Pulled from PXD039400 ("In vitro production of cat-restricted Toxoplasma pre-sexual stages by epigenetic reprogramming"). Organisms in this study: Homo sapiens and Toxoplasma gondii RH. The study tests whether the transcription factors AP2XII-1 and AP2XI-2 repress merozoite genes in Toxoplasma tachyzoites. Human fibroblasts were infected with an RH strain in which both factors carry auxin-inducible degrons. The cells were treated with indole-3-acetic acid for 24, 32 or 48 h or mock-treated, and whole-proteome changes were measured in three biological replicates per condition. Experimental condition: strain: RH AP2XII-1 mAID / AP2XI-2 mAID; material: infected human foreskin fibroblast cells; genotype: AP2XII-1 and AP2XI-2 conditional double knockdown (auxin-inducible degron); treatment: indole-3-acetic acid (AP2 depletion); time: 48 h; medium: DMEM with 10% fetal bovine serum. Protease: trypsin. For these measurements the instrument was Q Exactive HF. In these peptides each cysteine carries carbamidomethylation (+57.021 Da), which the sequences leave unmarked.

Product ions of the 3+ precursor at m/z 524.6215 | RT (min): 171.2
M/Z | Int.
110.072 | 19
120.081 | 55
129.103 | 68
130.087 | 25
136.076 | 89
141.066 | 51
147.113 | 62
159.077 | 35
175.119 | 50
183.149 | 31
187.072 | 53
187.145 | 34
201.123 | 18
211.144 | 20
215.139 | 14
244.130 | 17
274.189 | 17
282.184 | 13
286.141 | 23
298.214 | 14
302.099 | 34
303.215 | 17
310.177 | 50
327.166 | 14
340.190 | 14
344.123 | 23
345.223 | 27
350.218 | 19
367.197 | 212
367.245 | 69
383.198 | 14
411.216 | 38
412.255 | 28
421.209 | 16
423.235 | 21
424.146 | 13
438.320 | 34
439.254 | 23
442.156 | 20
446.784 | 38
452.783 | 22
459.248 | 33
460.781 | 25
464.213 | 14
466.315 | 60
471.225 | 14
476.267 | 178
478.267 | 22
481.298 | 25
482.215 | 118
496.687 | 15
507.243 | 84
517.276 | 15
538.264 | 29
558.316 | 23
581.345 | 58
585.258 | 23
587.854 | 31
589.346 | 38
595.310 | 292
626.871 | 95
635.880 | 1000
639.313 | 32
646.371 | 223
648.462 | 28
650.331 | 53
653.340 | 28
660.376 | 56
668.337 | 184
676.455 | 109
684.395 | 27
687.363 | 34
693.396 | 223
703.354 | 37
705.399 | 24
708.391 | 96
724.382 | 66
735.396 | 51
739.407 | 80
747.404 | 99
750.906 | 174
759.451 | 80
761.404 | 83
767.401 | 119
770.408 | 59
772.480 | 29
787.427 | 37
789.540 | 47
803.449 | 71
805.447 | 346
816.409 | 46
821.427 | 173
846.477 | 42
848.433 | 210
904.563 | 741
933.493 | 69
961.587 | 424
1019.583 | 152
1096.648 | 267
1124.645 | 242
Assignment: ADDPLRVPILDGYK
Probability: 99%
Modified residues: none
Theoretical neutral mass: 1570.8355 Da
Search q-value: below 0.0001
Protein match: G1 to S phase transition protein, putative (BN1205_011620, B9QIG0)
Residues: 384-397
Protein's organism: Toxoplasma gondii
Precursor neutral mass: 1570.843 Da
Order not fixed by the main ion series: P4-R6, L10-D11
Fragment ions: 129.103 -> y1-18; 130.087 -> y1-17; 136.076 -> immonium Y; 147.113 -> y1; 159.077 -> a2; 187.072 -> b2; 286.141 -> int LDG; 302.099 -> b3; 310.177 -> y2; 367.197 -> y3; 367.245 -> int PLR; 439.254 -> int PILD; 464.213 -> y4-18; 466.315 -> int PLRV; 595.310 -> y5; 626.871 -> y11-18^2+; 635.880 -> y11^2+; 650.331 -> b6-18; 668.337 -> b6; 676.455 -> int PLRVPI; 684.395 -> y12-18^2+; 693.396 -> y12^2+; 708.391 -> y6; 739.407 -> a7; 750.906 -> y13^2+; 767.401 -> b7; 787.427 -> y7-18; 805.447 -> y7